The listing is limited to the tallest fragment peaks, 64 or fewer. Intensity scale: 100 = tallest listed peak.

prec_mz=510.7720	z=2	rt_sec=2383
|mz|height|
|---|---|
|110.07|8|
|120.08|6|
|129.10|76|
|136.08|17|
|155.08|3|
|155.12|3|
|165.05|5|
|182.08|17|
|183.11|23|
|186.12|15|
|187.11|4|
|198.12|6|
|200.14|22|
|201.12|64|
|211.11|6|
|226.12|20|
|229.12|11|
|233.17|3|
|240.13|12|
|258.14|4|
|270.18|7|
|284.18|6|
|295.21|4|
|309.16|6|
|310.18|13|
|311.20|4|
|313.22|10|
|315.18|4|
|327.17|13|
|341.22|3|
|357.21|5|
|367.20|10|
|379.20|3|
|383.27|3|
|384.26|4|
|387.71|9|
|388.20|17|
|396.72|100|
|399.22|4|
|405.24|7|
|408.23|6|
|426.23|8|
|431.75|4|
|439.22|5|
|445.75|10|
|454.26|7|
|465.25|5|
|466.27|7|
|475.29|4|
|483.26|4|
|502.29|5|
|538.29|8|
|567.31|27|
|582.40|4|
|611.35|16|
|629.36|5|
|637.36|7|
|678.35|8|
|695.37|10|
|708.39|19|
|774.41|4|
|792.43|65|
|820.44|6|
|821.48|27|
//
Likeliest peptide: EVPQTVGKY (prob. 0.99)
Chemical formula: C46H73N11O15 | Calculated mass: 1019.5288 Da | Intensity explained: 59% | Bonds covered: 7 of 8 | Protein match: Toll-like receptor 8 (TLR8, Q9NR97) | Position in protein: 56-64 | Observed mass: 1019.529 Da
Ions assigned: 136.08: immonium Y, 182.08: y1, 186.12: internal-GK, 198.12: internal-PQ-CO, 201.12: a2, 211.11: b2-H2O, 226.12: internal-PQ, 229.12: b2, 240.13: internal-TVG-H2O, 258.14: internal-TVG, 309.16: internal-PQT-H2O, 310.18: y2, 327.17: internal-PQT, 367.20: y3, 387.71: y7-H2O^2, 388.20: y7-NH3^2, 396.72: y7^2, 426.23: internal-VPQT, 466.27: y4, 483.26: internal-PQTVG, 567.31: y5, 611.35: internal-PQTVGK, 678.35: y6-NH3, 695.37: y6, 774.41: y7-H2O, 792.43: y7

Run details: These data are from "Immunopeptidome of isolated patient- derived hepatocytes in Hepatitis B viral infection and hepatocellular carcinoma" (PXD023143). Sample organism: Homo sapiens. Sample conditions: extract: HLA-I bound peptides (immunoprecipitation). These peptides were analyzed without prior protease digestion. Note that the data were acquired on Orbitrap Fusion Lumos with HCD fragmentation.